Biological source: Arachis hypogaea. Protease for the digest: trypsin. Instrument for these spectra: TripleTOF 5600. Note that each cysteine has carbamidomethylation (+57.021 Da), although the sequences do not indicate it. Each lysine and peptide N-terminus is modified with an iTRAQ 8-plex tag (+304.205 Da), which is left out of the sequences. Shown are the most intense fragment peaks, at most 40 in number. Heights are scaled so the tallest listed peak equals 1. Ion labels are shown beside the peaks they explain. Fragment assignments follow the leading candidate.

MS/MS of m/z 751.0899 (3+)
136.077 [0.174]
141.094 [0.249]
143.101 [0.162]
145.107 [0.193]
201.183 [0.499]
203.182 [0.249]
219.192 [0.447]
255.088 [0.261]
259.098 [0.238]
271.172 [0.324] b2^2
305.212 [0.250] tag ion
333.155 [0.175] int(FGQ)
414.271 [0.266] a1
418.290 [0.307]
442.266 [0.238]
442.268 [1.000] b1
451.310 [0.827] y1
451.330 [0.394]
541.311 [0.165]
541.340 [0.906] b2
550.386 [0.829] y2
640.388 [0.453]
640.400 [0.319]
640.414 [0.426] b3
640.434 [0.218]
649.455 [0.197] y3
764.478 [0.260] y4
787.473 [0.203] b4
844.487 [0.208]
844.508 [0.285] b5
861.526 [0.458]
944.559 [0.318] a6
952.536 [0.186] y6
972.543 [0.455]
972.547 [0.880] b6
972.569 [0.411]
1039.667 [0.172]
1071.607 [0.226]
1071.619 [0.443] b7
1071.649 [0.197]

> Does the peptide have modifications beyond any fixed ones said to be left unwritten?
No.

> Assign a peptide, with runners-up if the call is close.
HVVFGQVVEGMDVVK - 90%; else HVVFGQVIDGMDVVK - 5%